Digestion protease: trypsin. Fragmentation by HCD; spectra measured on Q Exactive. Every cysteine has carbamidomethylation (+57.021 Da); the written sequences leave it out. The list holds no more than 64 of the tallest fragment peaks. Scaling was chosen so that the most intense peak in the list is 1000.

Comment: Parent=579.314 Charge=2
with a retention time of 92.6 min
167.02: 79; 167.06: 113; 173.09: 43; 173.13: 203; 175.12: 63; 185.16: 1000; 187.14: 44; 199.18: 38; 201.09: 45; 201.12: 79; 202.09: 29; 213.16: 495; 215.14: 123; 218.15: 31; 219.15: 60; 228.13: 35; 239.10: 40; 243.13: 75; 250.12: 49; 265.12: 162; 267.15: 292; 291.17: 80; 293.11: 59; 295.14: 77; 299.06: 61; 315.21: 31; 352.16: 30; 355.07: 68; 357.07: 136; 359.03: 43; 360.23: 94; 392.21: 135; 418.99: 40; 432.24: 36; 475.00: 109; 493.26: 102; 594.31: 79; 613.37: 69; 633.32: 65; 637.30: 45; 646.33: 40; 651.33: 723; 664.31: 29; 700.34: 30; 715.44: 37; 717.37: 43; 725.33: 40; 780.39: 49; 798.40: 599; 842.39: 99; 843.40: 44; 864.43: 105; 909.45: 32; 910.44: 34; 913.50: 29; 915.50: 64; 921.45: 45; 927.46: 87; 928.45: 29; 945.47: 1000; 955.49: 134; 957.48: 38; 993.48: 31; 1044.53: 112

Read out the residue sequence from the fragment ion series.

The precursor ion at m/z 579.314 carries charge 2+, so its neutral mass is 1156.613 Da.

The y series goes from the C-terminus, and its starting value is water plus a proton (19.018):
y 291.17: +272.15 = an unread stretch
y 392.21: +101.04 = T
y 493.26: +101.05 = T
y 594.31: +101.05 = T
y 651.33: +57.02 = G
y 798.40: +147.07 = F
y 945.47: +147.07 = F
y 1044.53: +99.06 = V
The gap from the last y ion to the whole peptide (MH+) is 113.09, which corresponds to L/I

b ladder as read from the N-terminus, with a proton (1.007) as the base:
b2 213.16: +212.15 = a gap that fits L/I + V (order open)
b3 360.23: +147.07 = F

Combined: LVFFGTTT(272.15 Da). These steps give only the mass of each gap. Read L as L or I.

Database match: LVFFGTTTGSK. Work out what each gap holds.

Gap 272.15 -> GSK (272.148)
Calculated mass 1156.613 Da; observed 1156.613 Da.

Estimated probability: 99%
Peak annotations: 185.16 = a2, 213.16 = b2, 267.15 = int FF-CO, 291.17 = y3, 295.14 = int FF, 352.16 = int FFG, 360.23 = b3, 392.21 = y4, 493.26 = y5, 594.31 = y6, 633.32 = y7-H2O, 651.33 = y7, 780.39 = y8-H2O, 798.40 = y8, 927.46 = y9-H2O, 928.45 = y9-NH3, 945.47 = y9, 1044.53 = y10